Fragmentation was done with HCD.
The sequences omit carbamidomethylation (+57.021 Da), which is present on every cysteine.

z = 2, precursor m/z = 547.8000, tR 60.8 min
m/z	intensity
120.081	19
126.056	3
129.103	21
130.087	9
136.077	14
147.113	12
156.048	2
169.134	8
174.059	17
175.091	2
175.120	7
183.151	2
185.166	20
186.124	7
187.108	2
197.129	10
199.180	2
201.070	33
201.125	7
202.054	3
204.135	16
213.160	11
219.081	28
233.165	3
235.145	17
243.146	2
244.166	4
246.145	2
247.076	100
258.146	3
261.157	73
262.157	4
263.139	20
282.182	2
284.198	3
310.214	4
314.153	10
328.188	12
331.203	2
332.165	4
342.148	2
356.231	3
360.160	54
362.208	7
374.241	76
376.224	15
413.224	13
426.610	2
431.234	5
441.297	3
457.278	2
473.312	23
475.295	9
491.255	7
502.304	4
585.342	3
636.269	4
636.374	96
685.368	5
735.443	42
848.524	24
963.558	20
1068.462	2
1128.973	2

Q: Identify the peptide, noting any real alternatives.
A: MDLVYVIGGK
Match confidence: 0.99

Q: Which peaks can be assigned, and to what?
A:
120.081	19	unknown
126.056	3	unknown
129.103	21	y1-H2O
130.087	9	y1-NH3
136.077	14	immonium Y
147.113	12	y1
156.048	2	unknown
169.134	8	unknown
174.059	17	unknown
175.091	2	unknown
175.120	7	unknown
183.151	2	unknown
185.166	20	int(LV-CO)
186.124	7	y2-H2O
187.108	2	y2-NH3
197.129	10	unknown
199.180	2	unknown
201.070	33	unknown
201.125	7	unknown
202.054	3	unknown
204.135	16	y2
213.160	11	int(LV)
219.081	28	a2
233.165	3	unknown
235.145	17	int(VY-CO)
243.146	2	y3-H2O
244.166	4	unknown
246.145	2	unknown
247.076	100	b2
258.146	3	unknown
261.157	73	y3
262.157	4	unknown
263.139	20	int(VY)
282.182	2	unknown
284.198	3	unknown
310.214	4	unknown
314.153	10	unknown
328.188	12	int(DLV)
331.203	2	unknown
332.165	4	a3
342.148	2	b3-H2O
356.231	3	y4-H2O
360.160	54	b3
362.208	7	int(VYV)
374.241	76	y4
376.224	15	int(LVY)
413.224	13	unknown
426.610	2	unknown
431.234	5	unknown
441.297	3	unknown
457.278	2	unknown
473.312	23	y5
475.295	9	int(LVYV)
491.255	7	int(DLVY)
502.304	4	unknown
585.342	3	unknown
636.269	4	unknown
636.374	96	y6
685.368	5	unknown
735.443	42	y7
848.524	24	y8
963.558	20	y9
1068.462	2	unknown
1128.973	2	unknown

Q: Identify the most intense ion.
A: Ion: b2. m/z: 247.076. Corresponds to the first 2 residues (MD), charge 1+.